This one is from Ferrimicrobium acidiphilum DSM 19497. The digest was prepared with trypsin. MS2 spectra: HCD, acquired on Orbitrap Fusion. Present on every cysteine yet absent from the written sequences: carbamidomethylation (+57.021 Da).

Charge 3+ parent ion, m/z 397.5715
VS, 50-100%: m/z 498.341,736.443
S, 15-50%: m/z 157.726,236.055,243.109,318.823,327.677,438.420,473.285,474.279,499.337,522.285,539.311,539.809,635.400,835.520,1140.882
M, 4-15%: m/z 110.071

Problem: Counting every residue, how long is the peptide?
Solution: 10 residues long.

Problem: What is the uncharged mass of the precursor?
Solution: The m/z less the proton mass (1.00728), all multiplied by 3, is 1189.693 Da.

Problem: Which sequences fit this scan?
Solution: LNQVTHPLIR (very high, 99%)

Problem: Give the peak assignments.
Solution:
110.071 immonium H
243.109 internal-NQ
473.285 y(8)-H2O++
498.341 y(4)
539.311 y(9)++
539.809 y(9)++ isotope
635.400 y(5)
736.443 y(6)
835.520 y(7)

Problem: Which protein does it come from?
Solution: Dephospho-CoA kinase (coaE, A0A0D8FRL1), residues 90 to 99.

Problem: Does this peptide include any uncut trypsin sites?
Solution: Missed cleavages: none.

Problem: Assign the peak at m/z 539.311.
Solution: What appears at m/z 539.311 is y(9)++, namely the last 9 residues (NQVTHPLIR), charge 2+.